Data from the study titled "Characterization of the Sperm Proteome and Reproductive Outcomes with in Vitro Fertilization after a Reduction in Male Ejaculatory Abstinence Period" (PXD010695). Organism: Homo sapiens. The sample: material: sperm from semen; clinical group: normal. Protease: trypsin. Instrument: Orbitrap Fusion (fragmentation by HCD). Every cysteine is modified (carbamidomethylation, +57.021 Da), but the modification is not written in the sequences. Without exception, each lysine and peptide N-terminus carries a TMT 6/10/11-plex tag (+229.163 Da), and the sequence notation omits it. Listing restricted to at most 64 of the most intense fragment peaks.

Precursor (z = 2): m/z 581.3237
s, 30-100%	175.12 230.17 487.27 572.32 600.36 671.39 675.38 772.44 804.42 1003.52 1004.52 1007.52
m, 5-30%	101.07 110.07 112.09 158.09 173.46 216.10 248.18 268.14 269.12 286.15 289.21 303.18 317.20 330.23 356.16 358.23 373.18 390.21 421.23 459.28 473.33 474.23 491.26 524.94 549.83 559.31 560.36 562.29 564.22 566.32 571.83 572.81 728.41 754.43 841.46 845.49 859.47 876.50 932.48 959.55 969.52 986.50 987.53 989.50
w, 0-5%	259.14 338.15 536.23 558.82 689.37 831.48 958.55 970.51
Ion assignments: imm(Q) (101.07), imm(R-NH3) (112.09), y1-NH3 (158.09), y1 (175.12), internal-SQ (216.10), cleaved tag (230.17), y2-NH3 (286.15), y2 (303.18), a1 (330.23), b1 (358.23), y3-NH3 (373.18), y3 (390.21), a2 (459.28), y4-NH3 (474.23), b2 (487.27), y4 (491.26), y5 (562.29), prec-H2O++ (572.32), prec-NH3++ (572.81), b3 (600.36), b4 (671.39), y6 (675.38), b5-H2O (754.43), b5 (772.44), y7 (804.42), a6 (831.48), b6-H2O (841.46), b6 (859.47), b7-H2O (969.52), b7-NH3 (970.51), b7 (987.53)
Proposed peptides:
- QELATSQR: high
Modifications: only the fixed ones
Formula: C45[13C]4H85N14[15N]O17
Precursor error: -2.1 ppm
Cleavages seen: 7 of 7
From protein: Huntingtin-interacting protein 1 (HIP1, O00291)